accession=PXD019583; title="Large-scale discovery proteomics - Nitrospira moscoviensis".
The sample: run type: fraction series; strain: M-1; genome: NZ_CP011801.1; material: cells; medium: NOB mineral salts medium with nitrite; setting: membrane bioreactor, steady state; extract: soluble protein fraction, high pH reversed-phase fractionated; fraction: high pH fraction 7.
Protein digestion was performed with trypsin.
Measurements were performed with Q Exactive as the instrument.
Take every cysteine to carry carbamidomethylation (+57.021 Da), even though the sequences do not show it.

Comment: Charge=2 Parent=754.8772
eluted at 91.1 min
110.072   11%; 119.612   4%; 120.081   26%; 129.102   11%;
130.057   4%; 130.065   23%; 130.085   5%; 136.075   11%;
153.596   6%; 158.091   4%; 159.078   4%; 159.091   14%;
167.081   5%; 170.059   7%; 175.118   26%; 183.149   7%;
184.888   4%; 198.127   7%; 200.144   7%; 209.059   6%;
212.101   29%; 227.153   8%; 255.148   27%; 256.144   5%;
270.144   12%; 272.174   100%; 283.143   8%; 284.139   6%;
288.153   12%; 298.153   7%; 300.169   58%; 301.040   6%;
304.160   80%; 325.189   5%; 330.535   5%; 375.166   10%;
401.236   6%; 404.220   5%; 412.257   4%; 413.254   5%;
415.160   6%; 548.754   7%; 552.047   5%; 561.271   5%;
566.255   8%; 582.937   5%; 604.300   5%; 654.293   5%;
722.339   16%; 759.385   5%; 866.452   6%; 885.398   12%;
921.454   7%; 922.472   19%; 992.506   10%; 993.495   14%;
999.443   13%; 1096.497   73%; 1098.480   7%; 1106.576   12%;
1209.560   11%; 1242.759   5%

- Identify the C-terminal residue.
  That is arginine (R).

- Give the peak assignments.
  272.174 -> a2+ | 304.160 -> y2+ | 1096.497 -> y9+ | 300.169 -> b2+ | 212.101 -> int. PN | 175.118 -> y1+ | 120.081 -> imm. F | 722.339 -> y6+ | 159.091 -> imm. W | 999.443 -> y8+ | 885.398 -> y7+ | 136.075 -> imm. Y | 375.166 -> int. PNY | 566.255 -> y4+ | 548.754 -> y9++ | 413.254 -> b3+ | 158.091 -> y1-NH3+

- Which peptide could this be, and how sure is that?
  WLLPNYGVFDER (firm, 99%)